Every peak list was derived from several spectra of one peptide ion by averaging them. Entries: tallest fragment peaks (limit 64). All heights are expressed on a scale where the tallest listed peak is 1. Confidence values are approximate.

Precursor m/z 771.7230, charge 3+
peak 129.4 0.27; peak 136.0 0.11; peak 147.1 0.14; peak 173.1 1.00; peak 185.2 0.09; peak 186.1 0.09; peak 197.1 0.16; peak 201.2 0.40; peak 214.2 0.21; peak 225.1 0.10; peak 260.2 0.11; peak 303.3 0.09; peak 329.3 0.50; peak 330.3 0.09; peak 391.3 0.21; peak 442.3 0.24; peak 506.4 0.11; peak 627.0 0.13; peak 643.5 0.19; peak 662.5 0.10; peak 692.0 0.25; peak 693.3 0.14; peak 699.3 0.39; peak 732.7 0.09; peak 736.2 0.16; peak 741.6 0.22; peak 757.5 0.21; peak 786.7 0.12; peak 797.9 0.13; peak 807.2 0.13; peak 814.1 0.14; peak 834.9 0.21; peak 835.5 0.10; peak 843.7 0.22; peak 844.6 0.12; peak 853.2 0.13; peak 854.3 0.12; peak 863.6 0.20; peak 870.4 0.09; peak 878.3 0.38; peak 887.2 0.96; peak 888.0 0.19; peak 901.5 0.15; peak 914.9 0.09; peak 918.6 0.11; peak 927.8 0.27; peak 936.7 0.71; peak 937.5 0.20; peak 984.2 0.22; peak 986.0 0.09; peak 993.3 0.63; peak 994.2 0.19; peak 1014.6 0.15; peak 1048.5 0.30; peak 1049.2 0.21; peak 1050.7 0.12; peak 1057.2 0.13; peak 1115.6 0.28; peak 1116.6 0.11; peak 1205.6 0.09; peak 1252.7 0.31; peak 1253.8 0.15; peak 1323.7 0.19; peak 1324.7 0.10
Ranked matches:
- SLQLVSNTFAHTLEEHDMLK	99%
Formula: C101H161N27O33S
Calculated mass: 2312.1471 Da
Share of listed intensity explained: 56%
Backbone bonds with an ion: 17 of 19
Fragment assignments: 147.1 y1; 173.1 a2; 201.2 b2; 260.2 y2; 329.3 b3; 391.3 y3; 442.3 b4; 506.4 y4; 627.0 y10^2; 643.5 y5; 662.5 y11^2 or y17^3; 736.2 y12^2; 786.7 y13^2; 843.7 y14^2; 887.2 y15^2; 901.5 y7; 936.7 y16^2; 984.2 y17-H2O^2; 993.3 y17^2; 1014.6 y8; 1057.2 y18^2; 1115.6 y9; 1116.6 y9 isotope; 1252.7 y10; 1253.8 y10 isotope; 1323.7 y11; 1324.7 y11 isotope

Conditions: organism=Zea mays. Precursors were fragmented using HCD. MS2 resolution: low (0.5 m/z tolerance).